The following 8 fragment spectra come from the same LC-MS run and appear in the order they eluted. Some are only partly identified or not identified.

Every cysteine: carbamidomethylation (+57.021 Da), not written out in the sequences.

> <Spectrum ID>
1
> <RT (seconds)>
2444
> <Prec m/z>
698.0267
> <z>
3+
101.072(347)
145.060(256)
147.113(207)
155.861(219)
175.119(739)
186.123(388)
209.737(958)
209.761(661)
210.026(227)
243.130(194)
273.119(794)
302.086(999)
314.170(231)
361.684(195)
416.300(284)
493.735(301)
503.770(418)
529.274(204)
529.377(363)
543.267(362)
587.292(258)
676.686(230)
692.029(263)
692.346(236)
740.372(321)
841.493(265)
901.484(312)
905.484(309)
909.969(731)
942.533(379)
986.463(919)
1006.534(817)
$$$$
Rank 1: SGQASRPTSNVTNM[Oxidation]DILKR via the M+1 peak
ID confidence: confident, 99%
Calculated monoisotopic mass: 2090.0539 Da
Matched intensity: 56%
Protein match: Cell cycle protein GpsB (gpsB, A0A3Q8C9V1)
Protein positions: 72-90
Fragment assignments:
101.072,Imm-Q
145.060,b2
175.119,y1
273.119,b3
416.300,y3
493.735,b10(2+)
503.770,y8(2+)
529.377,y4
543.267,b11(2+)
587.292,b6
841.493,y7-CH4SO
905.484,y7
909.969,y16(2+)
942.533,y8-CH4SO
986.463,b10
1006.534,y8

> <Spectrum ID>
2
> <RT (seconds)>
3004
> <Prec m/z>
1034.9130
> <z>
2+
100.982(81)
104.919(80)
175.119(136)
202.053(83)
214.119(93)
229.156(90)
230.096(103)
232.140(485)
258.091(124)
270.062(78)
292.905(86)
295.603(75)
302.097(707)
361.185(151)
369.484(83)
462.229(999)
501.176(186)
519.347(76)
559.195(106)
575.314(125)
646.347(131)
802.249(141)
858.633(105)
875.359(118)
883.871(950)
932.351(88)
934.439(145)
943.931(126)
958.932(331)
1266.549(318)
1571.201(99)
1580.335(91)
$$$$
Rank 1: DGEPCNECATCQAITEGR via the M+1 peak
ID confidence: confident, 99%
Calculated monoisotopic mass: 2066.8092 Da
Matched intensity: 71%
Protein match: DNA-directed DNA polymerase (BSQ49_02875, A0A3Q8C8X5)
Protein positions: 69-86
Fragment assignments:
175.119,y1
230.096,int PC-CO
232.140,y2
258.091,int PC
302.097,b3
361.185,y3
462.229,y4
501.176,int EPCN
575.314,y5
646.347,y6
875.359,y15-NH3(2+)
883.871,y15(2+)
934.439,y8
1266.549,y11

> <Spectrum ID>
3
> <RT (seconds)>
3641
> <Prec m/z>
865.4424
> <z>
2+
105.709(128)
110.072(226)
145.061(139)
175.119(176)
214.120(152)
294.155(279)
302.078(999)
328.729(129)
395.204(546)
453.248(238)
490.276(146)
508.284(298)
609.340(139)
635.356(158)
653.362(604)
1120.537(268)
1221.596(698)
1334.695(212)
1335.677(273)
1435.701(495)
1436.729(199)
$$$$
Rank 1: VGHTLTSDEEVSVLSR via the M+1 peak
ID confidence: probable, 90%
Calculated monoisotopic mass: 1727.8690 Da
Matched intensity: 57%
Protein match: Aspartyl-tRNA amidotransferase (BSQ49_06545, A0A3Q8C9J4)
Protein positions: 40-55
Fragment assignments:
110.072,Imm-H
175.119,y1
294.155,b3
395.204,b4
453.248,int HTLT
490.276,b5-H2O
508.284,b5
609.340,b6
1120.537,y10
1221.596,y11
1334.695,y12
1435.701,y13

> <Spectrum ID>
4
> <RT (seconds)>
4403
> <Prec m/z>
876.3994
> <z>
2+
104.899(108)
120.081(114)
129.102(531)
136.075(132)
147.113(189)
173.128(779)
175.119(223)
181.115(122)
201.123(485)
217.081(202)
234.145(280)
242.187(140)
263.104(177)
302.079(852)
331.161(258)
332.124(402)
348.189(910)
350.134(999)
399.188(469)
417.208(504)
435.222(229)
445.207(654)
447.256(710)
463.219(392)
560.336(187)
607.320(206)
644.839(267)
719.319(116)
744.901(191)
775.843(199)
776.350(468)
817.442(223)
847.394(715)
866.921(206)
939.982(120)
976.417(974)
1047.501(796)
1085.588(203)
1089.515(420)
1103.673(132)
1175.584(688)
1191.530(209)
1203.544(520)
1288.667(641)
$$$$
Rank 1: SISEMNIEAGHEFMR via the M+1 peak
ID confidence: confident, 99%
Calculated monoisotopic mass: 1749.7814 Da
Matched intensity: 32%
Protein match: Probable endonuclease 4 (nfo, A0A3Q8CM03)
Protein positions: 44-58
Fragment assignments:
120.081,Imm-F
173.128,a2
175.119,y1
201.123,b2
399.188,b4-H2O
719.319,y5
775.843,y13(2+)
776.350,y6
847.394,y7
976.417,y8
1089.515,y9
1203.544,y10

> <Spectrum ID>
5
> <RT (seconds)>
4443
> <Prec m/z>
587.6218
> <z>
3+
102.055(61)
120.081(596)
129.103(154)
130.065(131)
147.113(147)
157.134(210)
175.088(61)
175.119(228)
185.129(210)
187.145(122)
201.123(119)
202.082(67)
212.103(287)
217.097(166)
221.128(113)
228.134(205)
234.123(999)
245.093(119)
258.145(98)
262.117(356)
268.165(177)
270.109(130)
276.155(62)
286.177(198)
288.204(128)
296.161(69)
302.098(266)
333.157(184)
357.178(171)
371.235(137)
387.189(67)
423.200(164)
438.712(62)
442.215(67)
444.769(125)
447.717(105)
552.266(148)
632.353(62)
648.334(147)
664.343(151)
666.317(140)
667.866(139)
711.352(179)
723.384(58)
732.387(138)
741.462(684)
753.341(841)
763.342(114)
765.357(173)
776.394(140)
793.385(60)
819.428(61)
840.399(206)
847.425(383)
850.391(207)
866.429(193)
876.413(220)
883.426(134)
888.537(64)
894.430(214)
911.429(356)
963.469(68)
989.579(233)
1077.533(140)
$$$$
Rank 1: LDGHLQETISNFEEK via the M+1 peak
ID confidence: confident, 99%
Calculated monoisotopic mass: 1758.8424 Da
Matched intensity: 33%
Protein match: Dipeptidase (BSQ49_05655, A0A3S6QNY6)
Protein positions: 169-183
Fragment assignments:
102.055,Imm-E
120.081,Imm-F
129.103,y1-H2O
147.113,y1
201.123,a2
212.103,b4(2+)
258.145,a3
276.155,y2
387.189,y3-H2O
423.200,b4
438.712,b8-H2O(2+)
447.717,b8(2+)
552.266,y4
664.343,b6
666.317,y5
753.341,y6
793.385,b7
866.429,y7
876.413,b8-H2O
894.430,b8
1077.533,b10-NH3

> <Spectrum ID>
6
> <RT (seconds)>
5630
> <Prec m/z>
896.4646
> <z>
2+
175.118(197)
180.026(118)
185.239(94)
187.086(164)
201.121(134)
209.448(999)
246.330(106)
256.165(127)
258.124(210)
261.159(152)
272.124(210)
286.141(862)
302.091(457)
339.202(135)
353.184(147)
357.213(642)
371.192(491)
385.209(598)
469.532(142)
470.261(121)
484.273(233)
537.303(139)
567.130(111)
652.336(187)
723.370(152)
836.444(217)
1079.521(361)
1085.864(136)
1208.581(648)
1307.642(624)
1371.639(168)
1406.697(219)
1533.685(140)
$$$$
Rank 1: LDGVVVENEIADNYLK via the M+1 peak
ID confidence: confident, 99%
Calculated monoisotopic mass: 1789.9098 Da
Matched intensity: 62%
Protein match: Glutamate ABC transporter substrate-binding protein (BSQ49_08930, A0A3Q8CT92)
Protein positions: 195-210
Fragment assignments:
201.121,a2
256.165,int GVV
272.124,int DGV
286.141,b3
357.213,a4
371.192,int DGVV
385.209,b4
484.273,b5
537.303,y4
652.336,y5
723.370,y6
836.444,y7
1079.521,y9
1208.581,y10
1307.642,y11
1406.697,y12

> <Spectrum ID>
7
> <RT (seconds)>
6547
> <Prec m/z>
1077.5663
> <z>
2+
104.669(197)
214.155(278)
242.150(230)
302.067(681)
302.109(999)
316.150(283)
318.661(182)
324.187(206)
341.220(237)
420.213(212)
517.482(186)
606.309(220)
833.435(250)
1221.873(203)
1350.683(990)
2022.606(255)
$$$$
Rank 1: QLVSLDFPGYSIGGLSVGESK via the M+1 peak
ID confidence: probable, 90%
Calculated monoisotopic mass: 2152.1052 Da
Matched intensity: 52%
Protein match: Queuine tRNA-ribosyltransferase (tgt, A0A3Q8CJZ6)
Protein positions: 207-227
Fragment assignments:
214.155,a2
242.150,b2
316.150,int SLD
324.187,b3-NH3
341.220,b3
420.213,y4
606.309,y6
833.435,y9
1350.683,y14

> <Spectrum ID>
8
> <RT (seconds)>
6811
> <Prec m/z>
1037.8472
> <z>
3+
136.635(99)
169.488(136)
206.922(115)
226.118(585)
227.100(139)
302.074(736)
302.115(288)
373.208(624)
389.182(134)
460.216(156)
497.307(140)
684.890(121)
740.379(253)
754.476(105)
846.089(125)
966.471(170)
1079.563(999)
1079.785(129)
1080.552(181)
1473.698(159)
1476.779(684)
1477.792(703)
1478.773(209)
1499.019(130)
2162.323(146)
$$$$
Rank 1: IM[Oxidation]QHTLPEIPQYAVFDSQFFTDLPEK via the M+1 peak
ID confidence: possible, 60%
Fragment assignments:
373.208,y3
389.182,b3
740.379,b6
966.471,b8
1079.563,b9
1473.698,y12

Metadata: Label-free proteomics of water kefir lactic acid bacteria (Lactobacillus nagelii and Lactobacillus hordei) grown alone or in co-culture with Saccharomyces cerevisiae, to predict metabolic exchange between bacteria and yeast. Cultures were grown in water kefir medium for 10 h in triplicate; this dataset holds a single-culture L. hordei run. Sample conditions: organism: Liquorilactobacillus hordei; strain: TMW 1.1822; material: whole culture cells; treatment: none (single culture); time: 10 hour; medium: water kefir medium. Enzyme used for proteolysis: trypsin. Instrument used: Q Exactive HF. Fragmentation used: HCD.